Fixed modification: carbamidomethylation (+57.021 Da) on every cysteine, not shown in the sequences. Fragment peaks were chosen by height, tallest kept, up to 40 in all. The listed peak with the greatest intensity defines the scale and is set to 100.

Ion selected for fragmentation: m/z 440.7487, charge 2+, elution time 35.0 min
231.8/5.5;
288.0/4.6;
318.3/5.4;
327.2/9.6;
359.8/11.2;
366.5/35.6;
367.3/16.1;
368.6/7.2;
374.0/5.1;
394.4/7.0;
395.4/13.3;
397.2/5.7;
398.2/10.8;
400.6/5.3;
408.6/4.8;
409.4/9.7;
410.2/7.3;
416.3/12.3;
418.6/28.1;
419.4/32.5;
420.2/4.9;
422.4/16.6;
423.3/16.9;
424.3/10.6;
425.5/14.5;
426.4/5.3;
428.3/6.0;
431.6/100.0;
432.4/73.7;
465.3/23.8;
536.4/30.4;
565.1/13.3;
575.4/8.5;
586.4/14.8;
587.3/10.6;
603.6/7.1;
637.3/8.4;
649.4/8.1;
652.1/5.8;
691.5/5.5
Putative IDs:
* SGSLAFK[+43.0058]K, moderate, 75%
* SGSLAFKK[+43.0058], very weak, 15%
Same sequence; the site is what is uncertain.
Annotation (best match):
* 318.3 = y(2)+
* 327.2 = b(4)-H2O+
* 398.2 = b(5)-H2O+
* 416.3 = b(5)+
* 431.6 = parent-H2O++
* 465.3 = y(3)+
* 536.4 = y(4)+
* 649.4 = y(5)+

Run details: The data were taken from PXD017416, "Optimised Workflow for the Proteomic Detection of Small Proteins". Organism of origin: Bacillus subtilis subsp. subtilis str. 168. Conditions of this sample: strain: 168 trp+; material: cells; extract: Lys-C digest; method: LTQ Orbitrap Elite, CID. The technique used to fragment the peptides was CID. Low-resolution MS/MS; allow 0.5 m/z on fragment masses.